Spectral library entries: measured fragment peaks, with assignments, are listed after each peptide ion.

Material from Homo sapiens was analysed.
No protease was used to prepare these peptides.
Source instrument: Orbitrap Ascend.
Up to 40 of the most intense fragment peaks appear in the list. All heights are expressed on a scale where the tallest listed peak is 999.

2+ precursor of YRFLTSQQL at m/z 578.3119
110.071[173]
120.081[455] Imm-F
129.102[182]
136.076[999] Imm-Y
159.092[276]
165.055[326]
166.087[261]
182.081[652]
188.071[146]
197.129[135]
242.150[173] y2-H2O
243.134[805] y2-NH3
253.118[168]
277.119[458]
403.721[124]
563.129[131]
580.327[190] b4
634.321[230]
681.371[257] b5
711.137[121]
713.128[143]
748.439[216]
768.402[195] b6
797.384[488]
803.390[163]
812.473[125]
861.527[432]
868.462[135] a7
883.437[143]
886.424[178]
896.456[920] b7
904.438[164]
919.521[268]
970.467[320]
975.462[281]
976.484[153]
990.560[558]
1025.504[226]
1026.493[138]
1156.722[518]
Conf.: 99%